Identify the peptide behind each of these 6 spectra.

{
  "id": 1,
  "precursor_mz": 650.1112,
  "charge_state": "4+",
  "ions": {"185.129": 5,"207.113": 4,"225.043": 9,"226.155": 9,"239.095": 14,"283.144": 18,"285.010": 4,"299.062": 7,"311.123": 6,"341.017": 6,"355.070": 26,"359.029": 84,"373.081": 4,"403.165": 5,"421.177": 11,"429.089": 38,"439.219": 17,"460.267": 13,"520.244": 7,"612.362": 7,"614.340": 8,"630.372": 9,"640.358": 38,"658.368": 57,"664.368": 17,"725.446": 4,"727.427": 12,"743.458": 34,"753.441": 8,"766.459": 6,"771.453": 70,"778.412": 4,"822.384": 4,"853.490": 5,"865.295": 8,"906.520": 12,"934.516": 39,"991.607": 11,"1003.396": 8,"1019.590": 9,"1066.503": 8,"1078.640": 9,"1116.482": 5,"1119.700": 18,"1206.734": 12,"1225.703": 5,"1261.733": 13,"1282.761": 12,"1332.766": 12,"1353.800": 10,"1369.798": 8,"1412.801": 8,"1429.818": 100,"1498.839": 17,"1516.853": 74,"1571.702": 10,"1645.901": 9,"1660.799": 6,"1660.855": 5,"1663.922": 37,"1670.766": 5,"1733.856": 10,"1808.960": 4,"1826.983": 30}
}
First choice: VRGFPTIYFSPANKKLNPKKYE, probability 0.99
Share of listed intensity explained: 60%; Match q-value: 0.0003; Protein match: Protein disulfide-isomerase A3 (PDIA3, P30101); Residues the ladder does not order: V1-F4, P5-T6, N13-K14, K15-L16, P18-K19, Y21-E22
Matched peaks: 226.155 [PK internal] | 311.123 [y2+] | 439.219 [y3+] | 460.267 [b4+] | 630.372 [a6+] | 640.358 [b6-H2O+] | 658.368 [b6+] | 664.368 [y5+] | 743.458 [a7+] | 753.441 [b7-H2O+] | 771.453 [b7+] | 778.412 [y6+] | 906.520 [a8+] | 934.516 [b8+] | 1019.590 [y8+] | 1261.733 [y10+] | 1332.766 [y11+] | 1412.801 [y12-NH3+] | 1429.818 [y12+] | 1498.839 [y13-H2O+] | 1516.853 [y13+] | 1645.901 [y14-H2O+] | 1663.922 [y14+] | 1808.960 [y15-H2O+] | 1826.983 [y15+]

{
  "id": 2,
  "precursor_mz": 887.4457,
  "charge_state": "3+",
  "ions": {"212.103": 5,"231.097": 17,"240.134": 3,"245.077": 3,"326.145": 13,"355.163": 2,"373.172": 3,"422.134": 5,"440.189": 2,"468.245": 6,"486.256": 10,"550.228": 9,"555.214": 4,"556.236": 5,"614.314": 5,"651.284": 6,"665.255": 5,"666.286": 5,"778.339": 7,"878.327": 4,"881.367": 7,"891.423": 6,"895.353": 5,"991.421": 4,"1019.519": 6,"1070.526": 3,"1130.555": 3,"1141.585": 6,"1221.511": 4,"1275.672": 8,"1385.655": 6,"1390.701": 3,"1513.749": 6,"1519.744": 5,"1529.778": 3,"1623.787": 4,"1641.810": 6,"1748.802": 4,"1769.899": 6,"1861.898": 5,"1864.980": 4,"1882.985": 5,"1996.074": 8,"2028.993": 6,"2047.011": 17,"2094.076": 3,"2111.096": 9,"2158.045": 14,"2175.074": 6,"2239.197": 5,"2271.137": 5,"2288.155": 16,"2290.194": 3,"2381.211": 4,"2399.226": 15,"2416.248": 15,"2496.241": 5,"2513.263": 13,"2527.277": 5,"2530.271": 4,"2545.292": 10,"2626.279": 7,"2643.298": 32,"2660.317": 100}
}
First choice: DEKLQGKINDEDKQKILDKC[Carbamidomethyl]NE, probability 0.99
Share of listed intensity explained: 74%; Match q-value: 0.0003; Protein match: Heat shock cognate 71 kDa protein (HSPA8, P11142); Residues the ladder does not order: G6-K7, N9-D10
Matched peaks: 245.077 [b2+] | 355.163 [b3-H2O+] | 373.172 [b3+] | 422.134 [y3+] | 468.245 [b4-H2O+] | 486.256 [b4+] | 550.228 [y4+] | 614.314 [b5+] | 665.255 [y5+] | 778.339 [y6+] | 891.423 [y7+] | 1019.519 [y8+] | 1130.555 [y9-NH3+] | 1141.585 [b10+] | 1275.672 [y10+] | 1385.655 [b12+] | 1390.701 [y11+] | 1513.749 [b13+] | 1519.744 [y12+] | 1623.787 [b14-H2O+] | 1641.810 [b14+] | 1748.802 [y14+] | 1769.899 [b15+] | 1861.898 [y15+] | 1864.980 [b16-H2O+] | 1882.985 [b16+] | 1996.074 [b17+] | 2028.993 [y17-H2O+] | 2047.011 [y17+] | 2094.076 [b18-NH3+] | 2111.096 [b18+] | 2158.045 [y18-NH3+] | 2175.074 [y18+] | 2239.197 [b19+] | 2271.137 [y19-NH3+] | 2288.155 [y19+] | 2381.211 [b20-H2O+] | 2399.226 [b20+] | 2416.248 [y20+] | 2496.241 [b21-NH3+] | 2513.263 [b21+] | 2527.277 [y21-H2O+] | 2545.292 [y21+] | 2660.317 [p+]

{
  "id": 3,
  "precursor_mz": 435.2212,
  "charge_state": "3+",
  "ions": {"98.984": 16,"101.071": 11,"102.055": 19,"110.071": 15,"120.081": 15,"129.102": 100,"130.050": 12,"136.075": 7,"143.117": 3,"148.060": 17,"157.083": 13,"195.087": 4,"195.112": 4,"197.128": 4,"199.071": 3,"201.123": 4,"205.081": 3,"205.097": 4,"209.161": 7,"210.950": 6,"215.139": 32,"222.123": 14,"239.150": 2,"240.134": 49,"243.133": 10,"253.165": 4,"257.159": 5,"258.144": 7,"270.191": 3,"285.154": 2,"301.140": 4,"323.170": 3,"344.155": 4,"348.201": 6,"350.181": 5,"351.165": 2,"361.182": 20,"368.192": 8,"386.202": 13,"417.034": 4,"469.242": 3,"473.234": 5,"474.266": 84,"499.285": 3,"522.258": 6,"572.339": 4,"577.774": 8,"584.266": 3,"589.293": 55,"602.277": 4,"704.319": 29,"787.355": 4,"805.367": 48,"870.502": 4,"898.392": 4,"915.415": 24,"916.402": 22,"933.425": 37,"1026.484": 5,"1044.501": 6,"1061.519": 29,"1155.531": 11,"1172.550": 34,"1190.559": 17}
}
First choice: LEKQTDDLRGE, probability 0.99
Share of listed intensity explained: 67%; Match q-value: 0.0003; Protein match: Early endosome antigen 1 (EEA1, Q15075); Residues the ladder does not order: none
Matched peaks: 101.071 [immonium Q] | 102.055 [immonium E] | 130.050 [y1-H2O+] | 148.060 [y1+] | 205.081 [y2+] | 215.139 [a2+] | 240.134 [EK-H2O internal] | 243.133 [b2+] | 257.159 [KQ internal] | 258.144 [EK internal] | 270.191 [LR internal] | 344.155 [y3-NH3+] | 361.182 [y3+] | 368.192 [EKQ-H2O internal] | 386.202 [EKQ internal] | 473.234 [KQTD internal] | 474.266 [y4+] | 499.285 [b4+] | 522.258 [y9-H2O++] | 589.293 [y5+] | 704.319 [y6+] | 787.355 [y7-H2O+] | 805.367 [y7+] | 915.415 [y8-H2O+] | 916.402 [y8-NH3+] | 933.425 [y8+] | 1044.501 [y9-NH3+] | 1061.519 [y9+] | 1172.550 [y10-H2O+] | 1190.559 [y10+]

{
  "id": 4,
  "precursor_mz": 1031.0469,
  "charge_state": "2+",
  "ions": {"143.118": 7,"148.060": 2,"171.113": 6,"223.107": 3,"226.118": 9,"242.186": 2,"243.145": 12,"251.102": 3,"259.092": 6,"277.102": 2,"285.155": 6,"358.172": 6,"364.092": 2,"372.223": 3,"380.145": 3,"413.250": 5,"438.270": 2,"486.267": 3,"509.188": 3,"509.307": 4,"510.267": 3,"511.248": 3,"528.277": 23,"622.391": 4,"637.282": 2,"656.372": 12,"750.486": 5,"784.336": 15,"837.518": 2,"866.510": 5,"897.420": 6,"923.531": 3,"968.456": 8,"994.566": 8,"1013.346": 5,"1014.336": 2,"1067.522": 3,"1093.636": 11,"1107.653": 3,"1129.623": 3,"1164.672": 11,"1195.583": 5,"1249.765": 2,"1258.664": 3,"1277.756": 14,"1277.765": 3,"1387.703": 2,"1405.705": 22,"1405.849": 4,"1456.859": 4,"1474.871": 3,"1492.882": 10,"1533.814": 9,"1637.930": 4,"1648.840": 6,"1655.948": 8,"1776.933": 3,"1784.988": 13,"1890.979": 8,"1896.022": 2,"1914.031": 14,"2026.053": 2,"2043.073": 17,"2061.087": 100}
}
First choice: AVNKDKPLGAVALKSYEEE, probability 0.99
Share of listed intensity explained: 82%; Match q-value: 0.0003; Protein match: Maltose/maltodextrin-binding periplasmic protein (malE, P0AEX9); Residues the ladder does not order: A1-V2, P7-L8
Matched peaks: 143.118 [a2+] | 148.060 [y1+] | 171.113 [b2+] | 223.107 [SY-CO internal] | 242.186 [LK internal] | 243.145 [NK internal] | 251.102 [SY internal] | 259.092 [y2-H2O+] | 277.102 [y2+] | 285.155 [b3+] | 358.172 [NKD internal] | 372.223 [KDK internal] | 380.145 [SYE internal] | 413.250 [b4+] | 438.270 [PLGAV internal] | 486.267 [NKDK internal] | 509.188 [SYEE internal] | 509.307 [PLGAVA internal] | 510.267 [b5-H2O+] | 511.248 [b5-NH3+] | 528.277 [b5+] | 656.372 [b6+] | 784.336 [y6+] | 866.510 [b8+] | 897.420 [y7+] | 923.531 [b9+] | 968.456 [y8+] | 994.566 [b10+] | 1067.522 [y9+] | 1093.636 [b11+] | 1164.672 [b12+] | 1195.583 [y11+] | 1249.765 [a13+] | 1277.756 [b13+] | 1387.703 [y13-H2O+] | 1405.849 [b14+] | 1474.871 [b15-H2O+] | 1492.882 [b15+] | 1533.814 [y14+] | 1637.930 [b16-H2O+] | 1648.840 [y15+] | 1655.948 [b16+] | 1776.933 [y16+] | 1784.988 [b17+] | 1890.979 [y17+] | 1896.022 [b18-H2O+] | 1914.031 [b18+] | 2061.087 [p+]

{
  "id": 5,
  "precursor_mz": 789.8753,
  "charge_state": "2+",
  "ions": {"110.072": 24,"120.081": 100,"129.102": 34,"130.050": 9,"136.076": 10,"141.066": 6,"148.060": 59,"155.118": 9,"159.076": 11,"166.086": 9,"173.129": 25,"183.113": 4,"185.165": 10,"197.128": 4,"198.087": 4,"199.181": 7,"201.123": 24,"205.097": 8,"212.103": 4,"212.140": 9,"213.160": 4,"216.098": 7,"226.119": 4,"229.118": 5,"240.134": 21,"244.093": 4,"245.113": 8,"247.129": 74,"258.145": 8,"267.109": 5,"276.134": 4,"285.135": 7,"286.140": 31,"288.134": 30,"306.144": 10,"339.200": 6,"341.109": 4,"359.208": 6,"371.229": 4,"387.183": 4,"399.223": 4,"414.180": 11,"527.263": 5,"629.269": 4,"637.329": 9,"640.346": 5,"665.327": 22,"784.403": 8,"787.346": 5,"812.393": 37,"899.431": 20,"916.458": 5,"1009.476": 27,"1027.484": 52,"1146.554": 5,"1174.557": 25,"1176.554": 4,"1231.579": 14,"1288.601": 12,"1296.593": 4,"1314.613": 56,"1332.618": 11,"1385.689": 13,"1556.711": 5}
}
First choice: GDLIEHFSQFGTVE, probability 0.99
Share of listed intensity explained: 79%; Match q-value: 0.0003; Protein match: Heterogeneous nuclear ribonucleoprotein A0 (HNRNPA0, Q13151); Residues the ladder does not order: G1-L3, E5-H6
Matched peaks: 110.072 [immonium H] | 120.081 [immonium F] | 130.050 [y1-H2O+] | 141.066 [GT-H2O internal] | 148.060 [y1+] | 159.076 [GT internal] | 173.129 [TV-CO internal] | 183.113 [TV-H2O internal] | 198.087 [SQ-H2O internal] | 201.123 [TV internal] | 205.097 [FG internal] | 216.098 [SQ internal] | 229.118 [y2-H2O+] | 247.129 [y2+] | 258.145 [a3+] | 267.109 [EH internal] | 276.134 [QF internal] | 285.135 [HF internal] | 286.140 [b3+] | 288.134 [FGT-H2O internal] | 306.144 [FGT internal] | 371.229 [a4+] | 387.183 [y4-H2O+] | 399.223 [b4+] | 414.180 [EHF internal] | 527.263 [IEHF internal] | 637.329 [a6+] | 665.327 [b6+] | 784.403 [a7+] | 812.393 [b7+] | 899.431 [b8+] | 1009.476 [b9-H2O+] | 1027.484 [b9+] | 1146.554 [a10+] | 1174.557 [b10+] | 1231.579 [b11+] | 1314.613 [b12-H2O+] | 1332.618 [b12+]

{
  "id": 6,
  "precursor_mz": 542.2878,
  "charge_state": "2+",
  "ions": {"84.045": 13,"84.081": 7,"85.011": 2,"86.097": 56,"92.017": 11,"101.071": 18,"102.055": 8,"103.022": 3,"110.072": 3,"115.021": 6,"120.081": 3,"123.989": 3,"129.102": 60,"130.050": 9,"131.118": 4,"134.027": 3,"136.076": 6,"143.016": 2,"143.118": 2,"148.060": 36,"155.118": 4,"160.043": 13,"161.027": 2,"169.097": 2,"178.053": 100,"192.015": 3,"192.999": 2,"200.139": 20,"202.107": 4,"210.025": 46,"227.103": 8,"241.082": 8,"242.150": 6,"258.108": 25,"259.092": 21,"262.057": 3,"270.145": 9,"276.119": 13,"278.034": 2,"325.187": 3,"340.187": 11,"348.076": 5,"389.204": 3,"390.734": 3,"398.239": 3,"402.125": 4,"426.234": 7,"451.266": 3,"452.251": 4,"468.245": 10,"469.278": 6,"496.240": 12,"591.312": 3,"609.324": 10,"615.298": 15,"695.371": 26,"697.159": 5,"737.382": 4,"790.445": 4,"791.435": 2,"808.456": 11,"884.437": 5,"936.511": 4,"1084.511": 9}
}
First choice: AKPATPEIQE, probability 0.99
Share of listed intensity explained: 50%; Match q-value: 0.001; Protein match: Cystatin-A (CSTA, P01040); Residues the ladder does not order: A1-K2, P3-T5, P6-E7
Matched peaks: 84.045 [immonium E-H2O] | 84.081 [immonium K-NH3] | 86.097 [immonium L/I] | 101.071 [immonium Q] | 102.055 [immonium E] | 130.050 [y1-H2O+] | 148.060 [y1+] | 200.139 [b2+] | 258.108 [y2-H2O+] | 259.092 [y2-NH3+] | 270.145 [PAT internal] | 276.119 [y2+] | 340.187 [PEI internal] | 389.204 [y3+] | 398.239 [KPAT internal] | 451.266 [b5-H2O+] | 452.251 [b5-NH3+] | 468.245 [PEIQ internal] | 469.278 [b5+] | 496.240 [PATPE internal] | 609.324 [PATPEI internal] | 615.298 [y5+] | 695.371 [b7+] | 790.445 [b8-H2O+] | 791.435 [b8-NH3+] | 808.456 [b8+] | 884.437 [y8+] | 936.511 [b9+]

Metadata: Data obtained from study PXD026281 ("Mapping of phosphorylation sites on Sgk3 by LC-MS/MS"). Sample species: Homo sapiens. The study maps phosphorylation sites on recombinant human Sgk3 kinase purified from two expression hosts, insect Sf9 cells and human HEK 293T cells, to check stimulation loop, turn motif and hydrophobic motif phosphorylation. Each purified protein was digested with GluC and analysed by LC-MS/MS. Digestion was done with Glu-C. Instrument of acquisition: Q Exactive. Fragment peaks have been charge-reduced to 1+ wherever their charge could be determined.